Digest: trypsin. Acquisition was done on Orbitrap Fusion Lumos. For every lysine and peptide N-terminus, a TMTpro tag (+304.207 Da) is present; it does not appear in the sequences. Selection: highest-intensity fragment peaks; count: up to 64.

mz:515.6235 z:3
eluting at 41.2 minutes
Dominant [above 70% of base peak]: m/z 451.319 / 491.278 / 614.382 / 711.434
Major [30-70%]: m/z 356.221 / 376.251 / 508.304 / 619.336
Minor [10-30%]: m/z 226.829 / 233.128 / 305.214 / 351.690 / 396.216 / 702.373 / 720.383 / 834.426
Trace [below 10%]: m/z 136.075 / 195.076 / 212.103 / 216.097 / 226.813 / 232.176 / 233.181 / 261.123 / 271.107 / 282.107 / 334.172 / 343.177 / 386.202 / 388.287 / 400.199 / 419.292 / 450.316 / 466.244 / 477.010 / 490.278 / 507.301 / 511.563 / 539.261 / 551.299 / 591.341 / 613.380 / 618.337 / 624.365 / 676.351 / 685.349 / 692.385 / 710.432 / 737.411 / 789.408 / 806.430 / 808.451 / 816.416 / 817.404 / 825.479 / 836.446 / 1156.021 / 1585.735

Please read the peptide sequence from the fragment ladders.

Precursor at m/z 515.6235 and 3+, hence neutral mass 1543.849 Da.

y series from the C-terminal end, starting value H2O + H+ (19.018):
y1 451.319: +432.301 = K(+304.21)
y2 614.382: +163.063 = Y
y3 711.434: +97.052 = P
y4 825.479: +114.045 = N
Step from the last y ion to MH+: 719.38 = an unassigned stretch

b ladder (N-terminus first), start = proton (1.007):
b1 376.251: +375.244 = A with the terminal +304.21
b2 491.278: +115.027 = D
b3 619.336: +128.058 = Q
b4 720.383: +101.047 = T
b5 834.426: +114.043 = N
Going from the last b ion to the whole peptide (MH+ minus water): 692.42 = an unassigned stretch

Spectrum assigned to ADQTNPYK (calc. 1543.849 Da).

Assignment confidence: 0.99
Fragment matches: y1 +K (451.32), y2 +Y (614.38), y3 +P (711.43), y3²⁺ (356.22), y4 +N (825.48), b1 +A (376.25), b2 +D (491.28), b3 +Q (619.34), b4 +T (720.38), b5 +N (834.43), y4-NH3 (808.45), b4-H2O (702.37), b5-H2O (816.42), b5-NH3 (817.40), a3 (591.34), a4 (692.39), a5 (806.43), internal NP (212.10), internal TN (216.10), internal PY-CO (233.13), internal PY (261.12), immonium Y (136.08), cleaved tag (305.21)